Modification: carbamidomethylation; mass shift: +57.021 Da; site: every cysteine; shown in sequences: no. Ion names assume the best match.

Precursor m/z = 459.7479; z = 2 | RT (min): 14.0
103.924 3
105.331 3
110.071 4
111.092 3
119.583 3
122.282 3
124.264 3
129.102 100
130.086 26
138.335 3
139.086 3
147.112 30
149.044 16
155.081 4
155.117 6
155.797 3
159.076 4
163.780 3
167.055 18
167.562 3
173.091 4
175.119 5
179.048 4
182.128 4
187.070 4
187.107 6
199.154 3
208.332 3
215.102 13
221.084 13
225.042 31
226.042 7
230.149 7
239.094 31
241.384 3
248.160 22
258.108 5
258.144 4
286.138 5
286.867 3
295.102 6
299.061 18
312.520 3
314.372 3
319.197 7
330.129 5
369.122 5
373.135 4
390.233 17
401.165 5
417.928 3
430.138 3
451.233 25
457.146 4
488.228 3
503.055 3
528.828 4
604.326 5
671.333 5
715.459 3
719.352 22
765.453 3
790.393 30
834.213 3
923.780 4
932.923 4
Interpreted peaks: 147.11 (y1+), 248.16 (y2+), 319.20 (y3+), 390.23 (y4+), 604.33 (y6+), 719.35 (y7+), 790.39 (y8+), 671.33 (b7+), 129.10 (y1-H2O+), 130.09 (y1-NH3+), 230.15 (y2-H2O+), 187.11 (y4-NH3++), 488.23 (y5-NH3+), 182.13 (b2-H2O+), 451.23 (prec-NH3++), 258.11 (internal DAA), 286.14 (internal ADV), 330.13 (internal DVD), 401.17 (internal ADVD)
Possible sequences: {"KADVDAATK": "99%"}
PTMs: none
Molecular formula: C38H67N11O15
Monoisotopic mass: 917.4818 Da
Share of listed intensity explained: 53%
Backbone bonds with an ion: 7 of 8
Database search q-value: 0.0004
Order taken from the database: V4-D5

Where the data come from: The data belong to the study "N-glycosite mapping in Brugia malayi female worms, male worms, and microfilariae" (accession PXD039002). In terms of species, the sample is from Brugia malayi. Conditions of this sample: material: whole worms; time: adult female; treatment: PNGase F deglycosylation in 18O water; extract: total tryptic peptides (no enrichment). The peptides come from proteins digested with trypsin. Instrument used: Q Exactive. Fragmentation used: HCD.